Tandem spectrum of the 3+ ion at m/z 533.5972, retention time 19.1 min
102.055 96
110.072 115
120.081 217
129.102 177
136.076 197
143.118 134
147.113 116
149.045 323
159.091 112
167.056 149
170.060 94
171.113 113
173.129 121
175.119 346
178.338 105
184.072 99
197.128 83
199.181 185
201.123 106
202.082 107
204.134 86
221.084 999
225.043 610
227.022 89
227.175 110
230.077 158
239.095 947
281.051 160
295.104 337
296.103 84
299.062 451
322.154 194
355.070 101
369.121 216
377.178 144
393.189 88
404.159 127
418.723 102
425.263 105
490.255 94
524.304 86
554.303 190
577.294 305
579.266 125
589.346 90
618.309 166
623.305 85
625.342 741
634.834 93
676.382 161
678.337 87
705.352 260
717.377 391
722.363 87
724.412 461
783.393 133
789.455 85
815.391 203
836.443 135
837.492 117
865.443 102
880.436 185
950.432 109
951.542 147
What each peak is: y1 +R (175.119); y3 +LH (425.263); y4 +E (554.303); y5 +A (625.342); y6 +V (724.412); y7 +L (837.492); y8 +N (951.542); y11++ +STE (634.834); b2 +ND (230.077); a2 (202.082); immonium E (102.055); immonium H (110.072)
Proposed peptide: NDTSTENLVAELHR
Probability correct: 99%
Modifications: none
Calculated monoisotopic mass: 1597.7696 Da
Mass error: +0.1 ppm
Bonds covered: 9 of 13
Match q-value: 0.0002
From protein: Nucleoid-associated protein VC_2039 (VC_2039, Q9KQF9)
Residues: 32-45
Order taken from the database: N1-D2, S4-E6, L12-H13

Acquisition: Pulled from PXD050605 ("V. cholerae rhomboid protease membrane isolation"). The material is from Vibrio cholerae O1 biovar El Tor str. N16961. The digest was prepared with trypsin. Spectra were acquired on Orbitrap Fusion Lumos.